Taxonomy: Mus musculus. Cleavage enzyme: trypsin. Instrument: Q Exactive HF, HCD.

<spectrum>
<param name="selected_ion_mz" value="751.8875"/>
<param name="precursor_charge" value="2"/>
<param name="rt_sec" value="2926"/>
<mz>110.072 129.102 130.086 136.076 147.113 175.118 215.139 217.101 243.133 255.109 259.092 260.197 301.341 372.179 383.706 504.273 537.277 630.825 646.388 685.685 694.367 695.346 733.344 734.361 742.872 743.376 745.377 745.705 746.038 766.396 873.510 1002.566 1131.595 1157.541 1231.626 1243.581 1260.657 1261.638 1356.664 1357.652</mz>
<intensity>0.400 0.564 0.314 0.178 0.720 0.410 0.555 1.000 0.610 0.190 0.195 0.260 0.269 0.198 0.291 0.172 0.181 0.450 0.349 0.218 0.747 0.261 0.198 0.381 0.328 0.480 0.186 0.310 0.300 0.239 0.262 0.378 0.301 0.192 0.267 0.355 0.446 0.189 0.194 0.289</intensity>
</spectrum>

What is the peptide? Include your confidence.
LEEEENLTRELK
Confidence in the match: 0.99

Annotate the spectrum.
129.102 (y(1)-H2O), 130.086 (y(1)-NH3), 147.113 (y(1)), 215.139 (a(2)), 243.133 (b(2)), 259.092 (int. EE), 260.197 (y(2)), 372.179 (b(3)), 630.825 (y(10)++), 646.388 (y(5)), 695.346 (y(11)++), 743.376 (prec-NH3++), 873.510 (y(7)), 1002.566 (y(8)), 1131.595 (y(9)), 1243.581 (b(10)), 1356.664 (b(11))

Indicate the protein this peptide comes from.
Leucine zipper protein 1 (Luzp1, Q8R4U7), residues 96 to 107.